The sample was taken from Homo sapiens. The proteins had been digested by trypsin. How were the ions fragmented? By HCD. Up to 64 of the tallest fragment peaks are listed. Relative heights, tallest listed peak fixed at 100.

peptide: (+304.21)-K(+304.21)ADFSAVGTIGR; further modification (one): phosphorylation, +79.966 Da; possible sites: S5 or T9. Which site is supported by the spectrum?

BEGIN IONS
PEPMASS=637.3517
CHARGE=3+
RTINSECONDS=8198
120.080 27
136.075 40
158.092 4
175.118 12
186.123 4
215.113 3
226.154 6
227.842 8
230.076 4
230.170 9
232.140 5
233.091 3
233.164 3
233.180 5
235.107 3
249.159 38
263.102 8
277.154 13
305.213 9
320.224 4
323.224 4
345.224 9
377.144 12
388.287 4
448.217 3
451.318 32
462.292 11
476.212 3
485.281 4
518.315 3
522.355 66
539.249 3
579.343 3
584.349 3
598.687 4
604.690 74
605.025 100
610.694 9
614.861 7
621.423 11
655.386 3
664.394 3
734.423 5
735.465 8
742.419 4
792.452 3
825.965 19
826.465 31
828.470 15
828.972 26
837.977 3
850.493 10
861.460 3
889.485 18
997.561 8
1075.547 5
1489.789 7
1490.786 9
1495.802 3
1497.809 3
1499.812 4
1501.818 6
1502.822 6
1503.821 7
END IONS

b5++ at 579.343, b6++ at 614.861 and b7++ at 664.394 can be matched with the modification on T9, but not with it on S5. site: T9 | peptide: (+304.21)-K(+304.21)ADFSAVGT(+79.97)IGR.

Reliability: 99%
Labelled peaks:
- immonium F, 120.080
- y1-NH3, 158.092
- y1, 175.118
- y2-NH3, 215.113
- y2, 232.140
- whole tag, 305.213
- y3, 345.224
- b3++, 462.292
- y5-H3PO4, 485.281
- b5++, 579.343
- y6-H3PO4, 584.349
- prec-H3PO4+++, 604.690
- prec-H3PO4+++ M+1, 605.025
- b6++, 614.861
- y7-H3PO4, 655.386
- b7++, 664.394
- b9-H3PO4++, 734.423
- y8-H3PO4, 742.419
- y9-H3PO4, 889.485
- y11-H3PO4, 1075.547